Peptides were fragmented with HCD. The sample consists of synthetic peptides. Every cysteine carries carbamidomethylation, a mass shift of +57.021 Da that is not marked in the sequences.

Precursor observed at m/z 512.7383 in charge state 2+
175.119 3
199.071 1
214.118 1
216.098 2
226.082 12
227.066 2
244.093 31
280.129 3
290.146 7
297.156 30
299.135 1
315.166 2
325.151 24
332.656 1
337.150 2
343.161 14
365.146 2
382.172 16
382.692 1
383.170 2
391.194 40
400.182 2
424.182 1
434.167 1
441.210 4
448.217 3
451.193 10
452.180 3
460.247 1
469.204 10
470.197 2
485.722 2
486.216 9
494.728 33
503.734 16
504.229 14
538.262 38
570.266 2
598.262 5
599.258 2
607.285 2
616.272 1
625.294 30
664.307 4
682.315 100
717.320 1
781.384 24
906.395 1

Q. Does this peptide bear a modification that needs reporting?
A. No, nothing to report.

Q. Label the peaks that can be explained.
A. 175.119 is y1; 290.146 is y2; 391.194 is y3; 538.262 is y4; 625.294 is y5; 682.315 is y6; 781.384 is y7; 448.217 is y8^2; 244.093 is b2; 343.161 is b3; 400.182 is b4; 607.285 is y5-18; 664.307 is y6-18; 332.656 is y6-18^2; 226.082 is b2-18; 227.066 is b2-17; 325.151 is b3-18; 382.172 is b4-18; 469.204 is b5-18; 616.272 is b6-18; 717.320 is b7-18; 216.098 is a2; 315.166 is a3; 503.734 is precursor-18^2; 504.229 is precursor-17^2; 214.118 is internal NV

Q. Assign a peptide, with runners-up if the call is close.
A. ENVGSFTDR (very high, 99%)

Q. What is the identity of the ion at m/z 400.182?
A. m/z 400.182 corresponds to b4, i.e. the first 4 residues (ENVG), charge 1+.

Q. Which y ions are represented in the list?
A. y1, y2, y3, y4, y5, y6, y7 and y8.

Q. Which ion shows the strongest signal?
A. m/z 682.315 represents y6, namely the last 6 residues (GSFTDR), charge 1+.

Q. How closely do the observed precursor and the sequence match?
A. The calculated m/z is 512.7383, so the error is -0.1 ppm.